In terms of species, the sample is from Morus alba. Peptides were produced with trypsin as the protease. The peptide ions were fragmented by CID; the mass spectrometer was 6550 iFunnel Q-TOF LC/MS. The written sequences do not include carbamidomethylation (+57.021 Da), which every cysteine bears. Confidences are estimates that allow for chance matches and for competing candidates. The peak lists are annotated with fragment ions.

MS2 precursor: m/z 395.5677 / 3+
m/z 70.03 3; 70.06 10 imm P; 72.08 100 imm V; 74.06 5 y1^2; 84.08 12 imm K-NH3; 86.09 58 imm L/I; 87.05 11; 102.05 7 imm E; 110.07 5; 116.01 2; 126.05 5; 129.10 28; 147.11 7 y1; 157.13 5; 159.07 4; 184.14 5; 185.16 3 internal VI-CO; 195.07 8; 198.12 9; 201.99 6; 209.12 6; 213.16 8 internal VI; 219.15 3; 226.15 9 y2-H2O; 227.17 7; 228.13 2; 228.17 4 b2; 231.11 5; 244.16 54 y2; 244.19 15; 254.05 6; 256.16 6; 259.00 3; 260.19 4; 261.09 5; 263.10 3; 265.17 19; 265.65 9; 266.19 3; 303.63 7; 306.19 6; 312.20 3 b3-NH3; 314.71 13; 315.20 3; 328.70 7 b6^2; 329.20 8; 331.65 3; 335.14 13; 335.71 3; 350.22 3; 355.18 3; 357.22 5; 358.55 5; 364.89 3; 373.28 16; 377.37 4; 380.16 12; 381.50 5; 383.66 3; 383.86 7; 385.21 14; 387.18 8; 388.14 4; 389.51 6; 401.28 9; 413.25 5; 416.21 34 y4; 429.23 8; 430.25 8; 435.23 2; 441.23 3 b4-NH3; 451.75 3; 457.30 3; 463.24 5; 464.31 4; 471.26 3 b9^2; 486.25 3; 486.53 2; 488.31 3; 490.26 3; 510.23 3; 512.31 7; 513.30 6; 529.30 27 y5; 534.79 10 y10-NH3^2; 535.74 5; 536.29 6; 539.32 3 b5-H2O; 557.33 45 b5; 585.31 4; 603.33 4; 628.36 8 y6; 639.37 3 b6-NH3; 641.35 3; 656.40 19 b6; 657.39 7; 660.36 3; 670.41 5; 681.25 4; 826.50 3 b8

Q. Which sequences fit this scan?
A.
  VKTEVVIGDPK (confidence 99%)